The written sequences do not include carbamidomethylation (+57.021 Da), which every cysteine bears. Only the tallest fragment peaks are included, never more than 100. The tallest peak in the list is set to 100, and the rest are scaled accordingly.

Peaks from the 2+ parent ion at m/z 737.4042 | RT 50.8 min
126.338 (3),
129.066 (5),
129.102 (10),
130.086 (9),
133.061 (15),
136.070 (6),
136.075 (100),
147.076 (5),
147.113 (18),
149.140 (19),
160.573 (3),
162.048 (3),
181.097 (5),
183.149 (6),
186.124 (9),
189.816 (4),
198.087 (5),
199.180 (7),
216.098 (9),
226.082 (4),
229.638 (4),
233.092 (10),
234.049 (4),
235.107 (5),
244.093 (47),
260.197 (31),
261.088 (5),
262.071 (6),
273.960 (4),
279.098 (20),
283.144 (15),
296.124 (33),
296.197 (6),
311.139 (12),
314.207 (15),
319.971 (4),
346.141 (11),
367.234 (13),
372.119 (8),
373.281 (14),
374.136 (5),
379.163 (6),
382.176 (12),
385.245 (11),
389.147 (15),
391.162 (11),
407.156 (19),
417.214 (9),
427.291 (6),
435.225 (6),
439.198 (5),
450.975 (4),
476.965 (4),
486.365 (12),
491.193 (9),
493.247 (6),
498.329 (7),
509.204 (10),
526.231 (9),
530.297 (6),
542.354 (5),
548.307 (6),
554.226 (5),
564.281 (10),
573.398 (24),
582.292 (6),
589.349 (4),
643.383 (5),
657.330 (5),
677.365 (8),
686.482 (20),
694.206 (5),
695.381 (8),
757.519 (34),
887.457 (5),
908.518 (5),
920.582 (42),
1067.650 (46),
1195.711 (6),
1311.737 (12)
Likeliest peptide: YDQFYALSLILK
Chance of being right: 99%
Modifications: none | Chemical formula: C72H108N14O19 | Calculated mass: 1472.7915 Da | Protein's organism: Flavobacterium johnsoniae | Order not shown by the fragments: Y1-D2
Fragment matches:
y1-H2O 129.102
y1-NH3 130.086
Y immonium 136.075
y1 147.113
int. DQ-CO 216.098
int. YA 235.107
int. DQ 244.093
y2 260.197
b2-H2O 261.088
b2 279.098
int. FY-CO 283.144
int. LSL-H2O 296.197
int. FY 311.139
int. LSL 314.207
y3 373.281
a3 379.163
int. FYA 382.176
int. ALSL 385.245
b3-H2O 389.147
int. DQF 391.162
b3 407.156
int. LSLI 427.291
int. YALS 435.225
int. QFY 439.198
y4 486.365
a4 526.231
b4 554.226
y5 573.398
y10-H2O 2+ 589.349
y6 686.482
y7 757.519
y8 920.582
y9 1067.650
y10 1195.711

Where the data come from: Species sampled: Flavobacterium johnsoniae UW101. The sample: strain: UW101; extract: SDS-PAGE gel bands, trypsin digest. enzyme=trypsin. Data were collected on Orbitrap Fusion Lumos.